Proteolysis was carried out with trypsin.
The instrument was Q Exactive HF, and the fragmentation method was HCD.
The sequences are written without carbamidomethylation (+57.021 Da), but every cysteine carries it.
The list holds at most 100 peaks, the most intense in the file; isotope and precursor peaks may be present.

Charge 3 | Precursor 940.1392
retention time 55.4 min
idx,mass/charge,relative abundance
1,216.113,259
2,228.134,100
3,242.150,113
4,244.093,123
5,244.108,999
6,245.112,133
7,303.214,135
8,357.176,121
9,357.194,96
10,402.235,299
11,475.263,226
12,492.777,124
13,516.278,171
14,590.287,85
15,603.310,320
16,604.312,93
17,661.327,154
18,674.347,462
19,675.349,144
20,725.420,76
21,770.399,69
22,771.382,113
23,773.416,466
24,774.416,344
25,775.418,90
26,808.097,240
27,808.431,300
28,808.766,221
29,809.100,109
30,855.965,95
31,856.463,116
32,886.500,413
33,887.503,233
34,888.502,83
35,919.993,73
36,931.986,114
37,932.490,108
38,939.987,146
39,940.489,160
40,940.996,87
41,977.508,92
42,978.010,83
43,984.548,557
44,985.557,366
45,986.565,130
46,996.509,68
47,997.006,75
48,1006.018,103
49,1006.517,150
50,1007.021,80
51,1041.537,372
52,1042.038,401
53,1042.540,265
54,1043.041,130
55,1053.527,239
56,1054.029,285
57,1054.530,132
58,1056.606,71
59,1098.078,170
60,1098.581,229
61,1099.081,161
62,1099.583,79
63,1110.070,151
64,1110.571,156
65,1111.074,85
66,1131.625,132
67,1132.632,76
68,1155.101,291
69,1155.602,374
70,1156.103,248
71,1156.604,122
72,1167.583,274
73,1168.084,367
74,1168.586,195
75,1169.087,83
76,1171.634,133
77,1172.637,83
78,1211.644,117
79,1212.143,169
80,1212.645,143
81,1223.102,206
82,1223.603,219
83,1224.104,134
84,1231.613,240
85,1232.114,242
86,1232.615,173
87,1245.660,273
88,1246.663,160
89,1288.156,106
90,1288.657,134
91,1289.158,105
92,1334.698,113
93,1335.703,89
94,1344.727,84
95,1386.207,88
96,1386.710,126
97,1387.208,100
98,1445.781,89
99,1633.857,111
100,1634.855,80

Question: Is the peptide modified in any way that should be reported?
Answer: No, none to report.

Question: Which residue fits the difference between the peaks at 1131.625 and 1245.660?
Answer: The spacing comes out at 114.035. That corresponds to asparagine (N), residue mass 114.043.

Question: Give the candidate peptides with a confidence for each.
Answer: GWIQDINETQSTTVNFPILADGDRK
How sure: confident

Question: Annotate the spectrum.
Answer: [(303.214, "y2"), (475.263, "y4"), (590.287, "y5"), (661.327, "y6"), (984.548, "y9"), (492.777, "y9++"), (1131.625, "y10"), (1245.660, "y11"), (1344.727, "y12"), (1445.781, "y13"), (1633.857, "y15"), (931.986, "y17++"), (996.509, "y18++"), (1053.527, "y19++"), (1110.070, "y20++"), (1167.583, "y21++"), (1231.613, "y22++"), (1288.156, "y23++"), (244.108, "b2"), (357.194, "b3"), (1223.102, "y22-NH3++"), (216.113, "a2"), (228.134, "IN internal"), (242.150, "IQ internal"), (244.093, "QD internal"), (357.176, "IQD internal"), (245.112, "b2 isotope"), (932.490, "y17++ isotope"), (985.557, "y9 isotope"), (986.565, "y9 2nd isotope"), (997.006, "y18++ isotope"), (1054.029, "y19++ isotope"), (1054.530, "y19++ 2nd isotope"), (1110.571, "y20++ isotope"), (1111.074, "y20++ 2nd isotope"), (1132.632, "y10 isotope"), (1168.084, "y21++ isotope"), (1168.586, "y21++ 2nd isotope"), (1169.087, "y21++ 3rd isotope"), (1223.603, "y22-NH3++ isotope"), (1224.104, "y22-NH3++ 2nd isotope"), (1232.114, "y22++ isotope"), (1232.615, "y22++ 2nd isotope"), (1246.663, "y11 isotope"), (1288.657, "y23++ isotope"), (1289.158, "y23++ 2nd isotope"), (1634.855, "y15 isotope")]
Probably mixed in: SDKPVVVVGSM[Oxidation]RPGTALGADGALNLYDAVLVASNPASK, charge 4, m/z 939.75; its peaks: y4 402.235, y5 516.278, y6 603.310, y7 674.347, b7 725.420, y8 773.416, y9 886.500, y11 1056.606, y12 1171.634, y13 1334.698